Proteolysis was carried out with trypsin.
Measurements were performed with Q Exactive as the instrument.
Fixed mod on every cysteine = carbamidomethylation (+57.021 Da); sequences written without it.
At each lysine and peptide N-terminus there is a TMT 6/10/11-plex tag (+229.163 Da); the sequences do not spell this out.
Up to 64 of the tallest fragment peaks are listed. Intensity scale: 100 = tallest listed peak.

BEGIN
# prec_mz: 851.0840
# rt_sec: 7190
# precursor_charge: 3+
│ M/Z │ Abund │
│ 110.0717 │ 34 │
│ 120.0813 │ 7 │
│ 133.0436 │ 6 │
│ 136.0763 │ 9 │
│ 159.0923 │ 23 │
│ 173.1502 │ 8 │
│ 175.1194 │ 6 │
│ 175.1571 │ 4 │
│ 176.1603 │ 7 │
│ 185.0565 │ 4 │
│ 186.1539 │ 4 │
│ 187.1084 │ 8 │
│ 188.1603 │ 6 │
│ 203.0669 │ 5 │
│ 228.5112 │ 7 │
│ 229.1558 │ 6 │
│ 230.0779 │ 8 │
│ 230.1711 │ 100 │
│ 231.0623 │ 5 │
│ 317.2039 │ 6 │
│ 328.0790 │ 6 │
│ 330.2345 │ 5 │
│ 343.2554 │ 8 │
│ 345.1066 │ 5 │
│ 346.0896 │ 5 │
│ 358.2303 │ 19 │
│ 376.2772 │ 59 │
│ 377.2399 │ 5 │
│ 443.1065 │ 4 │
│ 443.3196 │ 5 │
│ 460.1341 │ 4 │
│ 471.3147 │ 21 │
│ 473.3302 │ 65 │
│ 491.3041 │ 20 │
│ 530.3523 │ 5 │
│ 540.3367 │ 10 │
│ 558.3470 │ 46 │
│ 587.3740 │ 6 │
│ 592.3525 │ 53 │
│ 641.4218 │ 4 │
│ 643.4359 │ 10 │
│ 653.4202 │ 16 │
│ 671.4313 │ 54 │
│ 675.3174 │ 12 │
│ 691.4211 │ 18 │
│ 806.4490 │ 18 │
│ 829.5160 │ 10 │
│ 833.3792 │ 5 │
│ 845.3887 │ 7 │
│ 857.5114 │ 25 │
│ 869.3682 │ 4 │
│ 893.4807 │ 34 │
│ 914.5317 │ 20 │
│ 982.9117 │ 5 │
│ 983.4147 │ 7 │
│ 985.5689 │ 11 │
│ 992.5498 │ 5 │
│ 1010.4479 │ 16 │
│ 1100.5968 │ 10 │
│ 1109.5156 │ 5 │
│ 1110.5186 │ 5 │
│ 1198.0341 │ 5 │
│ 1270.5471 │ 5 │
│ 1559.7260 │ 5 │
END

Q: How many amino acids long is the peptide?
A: It has 19 residues.

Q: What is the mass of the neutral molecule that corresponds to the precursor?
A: Taking the proton mass 1.00728 off the m/z and then multiplying by 3 gives 2550.230 Da.

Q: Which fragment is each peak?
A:
y1 +K 376.2772
y2 +D 491.3041
y3 +T 592.3525
y4 +V 691.4211
y5 +D 806.4490
y6 +S 893.4807
y7 +V 992.5498
b1 +Q 358.2303
b2 +L 471.3147
b3 +S 558.3470
b4 +L 671.4313
b5 +W 857.5114
b6 +G 914.5317
b7 +A 985.5689
b8 +D 1100.5968
b12 1559.7260
b3-H2O 540.3367
b4-H2O 653.4202
a1 330.2345
a2 443.3196
a3 530.3523
a4 643.4359
a5 829.5160
internal SD-H2O 185.0565
internal VS 187.1084
internal SD 203.0669
internal DN 230.0779
internal DD 231.0623
internal DND 345.1066
internal DDD 346.0896
internal DNDD 460.1341
imm W 159.0923
tag ion 230.1711

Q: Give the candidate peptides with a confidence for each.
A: QLSLWGADNDDDVSDVTDK, probability 99%

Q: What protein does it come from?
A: Sphingolipid long chain base-responsive protein LSP1 (LSP1, Q12230), residues 85 to 103.

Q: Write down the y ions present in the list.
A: y1, y2, y3, y4, y5, y6 and y7.

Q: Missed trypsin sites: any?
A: No, none.